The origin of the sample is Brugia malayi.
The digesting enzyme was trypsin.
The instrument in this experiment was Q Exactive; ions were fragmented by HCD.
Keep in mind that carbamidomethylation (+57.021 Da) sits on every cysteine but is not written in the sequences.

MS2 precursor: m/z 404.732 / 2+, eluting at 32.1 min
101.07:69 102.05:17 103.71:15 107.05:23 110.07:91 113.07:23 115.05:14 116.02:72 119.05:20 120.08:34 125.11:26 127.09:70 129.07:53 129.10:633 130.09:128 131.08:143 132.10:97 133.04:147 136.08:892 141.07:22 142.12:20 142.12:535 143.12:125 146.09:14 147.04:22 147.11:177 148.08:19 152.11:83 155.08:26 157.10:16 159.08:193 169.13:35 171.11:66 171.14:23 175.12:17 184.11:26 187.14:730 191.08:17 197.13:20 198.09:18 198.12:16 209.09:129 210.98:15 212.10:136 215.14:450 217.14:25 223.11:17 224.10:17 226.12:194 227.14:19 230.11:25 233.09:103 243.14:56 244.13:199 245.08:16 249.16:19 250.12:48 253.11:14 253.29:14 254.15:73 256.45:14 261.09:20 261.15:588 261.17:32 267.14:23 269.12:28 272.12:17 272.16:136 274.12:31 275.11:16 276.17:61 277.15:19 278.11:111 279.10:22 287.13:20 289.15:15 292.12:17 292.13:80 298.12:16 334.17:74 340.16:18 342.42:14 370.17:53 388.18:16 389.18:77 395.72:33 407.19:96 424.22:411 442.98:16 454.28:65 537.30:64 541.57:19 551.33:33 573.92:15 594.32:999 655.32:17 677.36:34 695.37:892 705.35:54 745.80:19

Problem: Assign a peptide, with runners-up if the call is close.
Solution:
1. ITGIYNK 0.95

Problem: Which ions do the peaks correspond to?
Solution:
147.11: y1 +K
261.15: y2 +N
424.22: y3 +Y
537.30: y4 +I
594.32: y5 +G
695.37: y6 +T
215.14: b2 +IT
272.16: b3 +G
129.10: y1-H2O
130.09: y1-NH3
243.14: y2-H2O
244.13: y2-NH3
407.19: y3-NH3
289.15: y5-NH3^2+
677.36: y6-H2O
197.13: b2-H2O
254.15: b3-H2O
187.14: a2
395.72: prec-H2O^2+
131.08: TG-CO internal
141.07: TG-H2O internal
143.12: GI-CO internal
159.08: TG internal
171.11: GI internal
249.16: IY-CO internal
250.12: YN-CO internal
277.15: IY internal
278.11: YN internal
334.17: GIY internal
136.08: imm(Y)

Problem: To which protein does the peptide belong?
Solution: Uncharacterized protein (Bm17655, A0A4E9FK72), residues 24 to 30.

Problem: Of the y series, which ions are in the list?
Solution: y1, y2, y3, y4, y5 and y6.